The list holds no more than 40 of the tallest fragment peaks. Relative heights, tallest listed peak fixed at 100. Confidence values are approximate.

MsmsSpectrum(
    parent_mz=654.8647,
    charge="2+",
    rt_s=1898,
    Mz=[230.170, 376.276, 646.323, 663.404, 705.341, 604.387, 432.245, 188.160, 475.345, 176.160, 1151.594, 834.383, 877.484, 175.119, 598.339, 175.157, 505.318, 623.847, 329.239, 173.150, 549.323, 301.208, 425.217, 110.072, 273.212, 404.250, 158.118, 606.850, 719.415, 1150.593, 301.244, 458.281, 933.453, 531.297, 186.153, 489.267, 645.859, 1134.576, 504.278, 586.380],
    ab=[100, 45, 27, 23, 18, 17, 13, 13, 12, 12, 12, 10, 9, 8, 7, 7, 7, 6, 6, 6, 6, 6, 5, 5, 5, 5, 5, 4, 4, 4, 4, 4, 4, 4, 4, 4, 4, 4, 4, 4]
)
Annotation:
* 376.276 = y1 +K[TMT6plex]
* 475.345 = y2 +V
* 604.387 = y3 +E
* 719.415 = y4 +D
* 877.484 = y6 +GT
* 432.245 = b1 +[TMT6plex]-W[Oxidation]
* 489.267 = b2 +G
* 705.341 = b4 +TD
* 834.383 = b5 +E
* 933.453 = b6 +V
* 586.380 = y3-H2O
* 404.250 = a1
* 645.859 = p-H2O 2+
* 230.170 = cleaved tag
Putative peptide: [TMT6plex]-W[Oxidation]GTDEVK[TMT6plex] (0.90)
Modified residues: a TMT 6/10/11-plex tag on the N-terminus, oxidation on W1 and a TMT 6/10/11-plex tag on K7 | Error: +1.6 ppm | Backbone bonds with an ion: 6 of 6 | From protein: Annexin A4 (Anxa4, P97429) | Organism: Mus musculus

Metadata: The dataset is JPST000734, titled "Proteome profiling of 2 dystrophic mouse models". The sample analysed here came from Mus musculus. The sample: strain: C57BL/6 background; material: tibialis anterior muscle; health: mixed: healthy and Duchenne muscular dystrophy models; multiplexed genotypes: wild type, mdx, mdx52 (3 mice each); fraction: IEF fraction 40. The protein sample was treated with trypsin for digestion. Mass spectrometer Q Exactive, fragmentation HCD.